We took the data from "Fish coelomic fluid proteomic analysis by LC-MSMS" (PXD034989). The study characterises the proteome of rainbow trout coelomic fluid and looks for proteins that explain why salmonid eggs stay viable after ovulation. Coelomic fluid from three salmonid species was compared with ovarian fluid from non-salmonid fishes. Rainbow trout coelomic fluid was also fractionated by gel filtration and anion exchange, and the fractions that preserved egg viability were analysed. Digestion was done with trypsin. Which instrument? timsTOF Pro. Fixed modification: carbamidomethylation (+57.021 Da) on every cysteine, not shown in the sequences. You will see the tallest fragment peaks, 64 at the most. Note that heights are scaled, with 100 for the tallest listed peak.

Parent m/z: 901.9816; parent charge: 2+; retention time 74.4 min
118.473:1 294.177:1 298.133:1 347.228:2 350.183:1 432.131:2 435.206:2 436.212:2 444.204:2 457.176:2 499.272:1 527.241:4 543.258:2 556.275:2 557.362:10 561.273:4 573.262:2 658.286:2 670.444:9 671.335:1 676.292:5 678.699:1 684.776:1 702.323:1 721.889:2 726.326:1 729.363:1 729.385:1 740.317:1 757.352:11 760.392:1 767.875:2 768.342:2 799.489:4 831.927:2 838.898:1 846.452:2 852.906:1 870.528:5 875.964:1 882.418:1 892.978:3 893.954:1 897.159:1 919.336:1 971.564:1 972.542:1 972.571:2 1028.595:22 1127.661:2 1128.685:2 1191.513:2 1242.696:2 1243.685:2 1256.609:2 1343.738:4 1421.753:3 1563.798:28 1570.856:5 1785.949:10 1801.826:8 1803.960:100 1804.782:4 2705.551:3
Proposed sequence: MTINTDVGTAELPITVK
Confidence: confident, 99%
Monoisotopic mass: 1801.9496 Da
Explained intensity: 31%
Cleavages seen: 12 of 16
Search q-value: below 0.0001
Neutral mass: 1801.949 Da
Stretches of unproven order: M1-T2, P13-I14, T15-K17
Ions assigned:
y3	347.228
internal-INTD	444.204
b5-H2O	543.258
y5	557.362
b5	561.273
b6-H2O	658.286
y6	670.444
b6	676.292
y14 2+	729.385
b7-H2O	757.352
y7	799.489
y8	870.528
precursor-H2O 2+	892.978
y9	971.564
y10	1028.595
y11	1127.661
y12	1242.696
y13	1343.738
y15	1570.856